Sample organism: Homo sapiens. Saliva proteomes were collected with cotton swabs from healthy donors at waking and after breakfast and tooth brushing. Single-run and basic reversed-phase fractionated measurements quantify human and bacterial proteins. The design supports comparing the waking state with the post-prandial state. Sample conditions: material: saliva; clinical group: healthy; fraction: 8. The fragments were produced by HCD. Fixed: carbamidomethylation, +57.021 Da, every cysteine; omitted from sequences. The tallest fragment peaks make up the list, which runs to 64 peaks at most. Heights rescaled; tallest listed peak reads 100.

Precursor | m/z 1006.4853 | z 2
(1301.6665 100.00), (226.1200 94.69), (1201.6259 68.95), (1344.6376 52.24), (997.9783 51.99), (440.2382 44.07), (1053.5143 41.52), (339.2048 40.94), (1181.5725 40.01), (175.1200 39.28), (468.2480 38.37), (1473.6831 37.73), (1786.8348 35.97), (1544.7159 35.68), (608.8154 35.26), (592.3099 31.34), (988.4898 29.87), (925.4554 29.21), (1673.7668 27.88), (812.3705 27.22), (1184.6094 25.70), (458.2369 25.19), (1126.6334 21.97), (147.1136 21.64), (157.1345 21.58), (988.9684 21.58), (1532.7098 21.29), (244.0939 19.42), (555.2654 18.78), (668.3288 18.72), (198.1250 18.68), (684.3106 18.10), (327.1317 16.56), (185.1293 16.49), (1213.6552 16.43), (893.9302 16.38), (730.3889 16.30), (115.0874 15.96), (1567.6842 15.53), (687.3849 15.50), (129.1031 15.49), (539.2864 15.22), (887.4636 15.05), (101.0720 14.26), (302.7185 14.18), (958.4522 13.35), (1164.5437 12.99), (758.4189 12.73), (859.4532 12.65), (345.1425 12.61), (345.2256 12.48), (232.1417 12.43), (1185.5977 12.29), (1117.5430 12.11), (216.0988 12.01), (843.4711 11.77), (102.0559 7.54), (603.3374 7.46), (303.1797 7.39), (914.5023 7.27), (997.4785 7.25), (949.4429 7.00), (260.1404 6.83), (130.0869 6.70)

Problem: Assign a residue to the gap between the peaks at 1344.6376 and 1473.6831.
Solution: Measured gap 129.0455 versus residue mass 129.0426: a match to glutamate (E).

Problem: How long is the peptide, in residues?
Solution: Residues: 16.

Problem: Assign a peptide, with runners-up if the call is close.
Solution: PQLEAEYQQLQEDHQR
Match confidence: 99%

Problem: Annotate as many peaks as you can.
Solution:
- 101.0720: Q immonium
- 102.0559: E immonium
- 175.1200: y1
- 198.1250: a2
- 226.1200: b2
- 303.1797: y2
- 339.2048: b3
- 440.2382: y3
- 468.2480: b4
- 539.2864: b5
- 555.2654: y4
- 668.3288: b6
- 684.3106: y5
- 812.3705: y6
- 893.9302: y14++
- 925.4554: y7
- 949.4429: y15-NH3++
- 997.4785: prec-H2O++
- 997.9783: prec-NH3++
- 1053.5143: y8
- 1164.5437: y9-NH3
- 1181.5725: y9
- 1344.6376: y10
- 1473.6831: y11
- 1544.7159: y12
- 1673.7668: y13
- 1786.8348: y14

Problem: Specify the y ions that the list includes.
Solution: y1, y2, y3, y4, y5, y6, y7, y8, y9, y10, y11, y12, y13 and y14.

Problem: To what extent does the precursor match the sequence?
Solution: We calculate m/z 1006.4770, so the error is +8.2 ppm.